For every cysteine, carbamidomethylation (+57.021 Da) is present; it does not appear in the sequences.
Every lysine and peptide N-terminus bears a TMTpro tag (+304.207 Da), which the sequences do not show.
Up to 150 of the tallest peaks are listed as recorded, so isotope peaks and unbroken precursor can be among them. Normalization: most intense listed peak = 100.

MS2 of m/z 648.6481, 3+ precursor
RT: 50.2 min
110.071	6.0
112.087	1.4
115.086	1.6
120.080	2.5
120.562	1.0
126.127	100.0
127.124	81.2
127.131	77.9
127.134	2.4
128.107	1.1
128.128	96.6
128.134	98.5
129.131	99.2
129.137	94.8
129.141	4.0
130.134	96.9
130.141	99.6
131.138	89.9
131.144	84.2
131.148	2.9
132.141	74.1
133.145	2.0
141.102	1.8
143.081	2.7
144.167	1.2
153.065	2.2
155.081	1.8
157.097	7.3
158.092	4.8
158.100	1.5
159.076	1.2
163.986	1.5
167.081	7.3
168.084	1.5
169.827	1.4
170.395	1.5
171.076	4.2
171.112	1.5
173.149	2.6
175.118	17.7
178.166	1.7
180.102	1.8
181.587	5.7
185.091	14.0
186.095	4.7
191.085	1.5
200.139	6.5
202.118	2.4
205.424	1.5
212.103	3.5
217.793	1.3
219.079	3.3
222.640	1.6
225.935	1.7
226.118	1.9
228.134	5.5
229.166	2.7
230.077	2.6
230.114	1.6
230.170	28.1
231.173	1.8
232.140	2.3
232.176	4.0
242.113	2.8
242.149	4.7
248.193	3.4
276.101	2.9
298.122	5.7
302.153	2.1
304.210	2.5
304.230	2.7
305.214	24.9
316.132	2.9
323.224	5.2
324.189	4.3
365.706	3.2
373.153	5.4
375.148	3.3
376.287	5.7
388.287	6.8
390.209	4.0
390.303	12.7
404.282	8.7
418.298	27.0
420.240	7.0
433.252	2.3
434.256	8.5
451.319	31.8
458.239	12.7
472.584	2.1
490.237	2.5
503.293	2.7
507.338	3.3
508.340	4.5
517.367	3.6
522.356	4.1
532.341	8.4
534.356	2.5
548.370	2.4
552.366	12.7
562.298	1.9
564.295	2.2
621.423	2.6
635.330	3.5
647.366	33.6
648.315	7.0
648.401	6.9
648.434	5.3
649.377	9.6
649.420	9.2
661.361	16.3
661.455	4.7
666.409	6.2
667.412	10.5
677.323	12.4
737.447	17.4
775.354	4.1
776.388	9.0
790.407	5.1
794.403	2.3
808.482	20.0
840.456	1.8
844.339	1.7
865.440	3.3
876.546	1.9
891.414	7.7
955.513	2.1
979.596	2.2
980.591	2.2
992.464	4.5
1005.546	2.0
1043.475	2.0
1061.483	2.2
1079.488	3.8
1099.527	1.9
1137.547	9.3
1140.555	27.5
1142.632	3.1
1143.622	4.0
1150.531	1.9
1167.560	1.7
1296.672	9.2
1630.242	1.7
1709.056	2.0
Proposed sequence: LNDM(+15.99)ASTDDGTLQSR (99%)
Modifications: oxidation on M4; Formula: C71[13C]7H131N21[15N]2O32S; Calculated monoisotopic mass: 1942.9227 Da; Intensity explained: 69%; Bond coverage: 11 of 14; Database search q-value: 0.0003; From protein: Ran-binding protein 3 (Ranbp3, Q9CT10); Position in protein: 352-366; Residues the ladder does not order: D3-M4, G10-T11, Q13-S14
Fragment matches:
112.087 imm R-NH3
126.127 reporter ion
127.124 reporter ion
127.131 reporter ion
127.134 reporter ion
128.128 reporter ion
128.134 reporter ion
129.131 reporter ion
129.137 reporter ion
129.141 reporter ion
130.134 reporter ion
130.141 reporter ion
131.138 reporter ion
131.144 reporter ion
131.148 reporter ion
132.141 reporter ion
133.145 reporter ion
158.092 y1-NH3
175.118 y1
305.214 whole tag
375.148 ASTD internal
390.209 y3
390.303 a1
418.298 b1
503.293 y4
532.341 b2
661.361 y6
776.388 y7
794.403 b4
865.440 b5
891.414 y8
992.464 y9
1061.483 y10-H2O
1079.488 y10
1150.531 y11

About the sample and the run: Species: Mus musculus. Sample details: material: chondrocytes; extract: total protein (unenriched); fraction: 02. The peptides result from digestion with trypsin. MS/MS acquired on Orbitrap Fusion Lumos.